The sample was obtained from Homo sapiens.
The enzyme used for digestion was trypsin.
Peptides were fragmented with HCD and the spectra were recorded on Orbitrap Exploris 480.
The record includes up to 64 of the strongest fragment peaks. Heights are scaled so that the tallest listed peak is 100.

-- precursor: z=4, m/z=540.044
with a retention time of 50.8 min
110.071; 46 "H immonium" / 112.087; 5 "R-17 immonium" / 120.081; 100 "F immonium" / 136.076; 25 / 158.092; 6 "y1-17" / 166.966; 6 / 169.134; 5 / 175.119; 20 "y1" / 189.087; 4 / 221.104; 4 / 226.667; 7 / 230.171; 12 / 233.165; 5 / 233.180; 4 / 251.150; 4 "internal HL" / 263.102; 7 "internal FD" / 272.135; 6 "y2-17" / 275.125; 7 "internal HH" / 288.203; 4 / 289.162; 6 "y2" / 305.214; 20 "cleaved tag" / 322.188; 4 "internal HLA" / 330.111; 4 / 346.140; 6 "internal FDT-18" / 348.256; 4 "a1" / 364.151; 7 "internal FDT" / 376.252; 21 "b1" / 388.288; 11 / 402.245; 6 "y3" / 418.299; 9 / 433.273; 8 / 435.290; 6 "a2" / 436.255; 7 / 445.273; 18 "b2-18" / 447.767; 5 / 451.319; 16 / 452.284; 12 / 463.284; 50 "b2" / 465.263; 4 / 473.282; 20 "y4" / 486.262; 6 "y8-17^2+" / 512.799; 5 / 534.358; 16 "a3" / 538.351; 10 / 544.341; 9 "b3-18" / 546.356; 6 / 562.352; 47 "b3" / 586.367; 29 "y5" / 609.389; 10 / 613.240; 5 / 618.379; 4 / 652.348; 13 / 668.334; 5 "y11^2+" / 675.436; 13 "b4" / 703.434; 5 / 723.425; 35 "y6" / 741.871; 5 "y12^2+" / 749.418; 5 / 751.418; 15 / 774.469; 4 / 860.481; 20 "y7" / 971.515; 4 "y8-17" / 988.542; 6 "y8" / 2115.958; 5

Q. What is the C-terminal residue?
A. Residue: arginine (R).

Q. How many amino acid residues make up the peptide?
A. Number of residues: 16.

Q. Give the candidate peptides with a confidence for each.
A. {"[+304.2071]-ASVLFDTMQHHLALNR": "very strong, 99%"}

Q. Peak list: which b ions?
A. b1, b2, b3 and b4.

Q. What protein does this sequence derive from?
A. Microtubule-associated protein 1B (MAP1B, P46821), residues 1834 to 1849.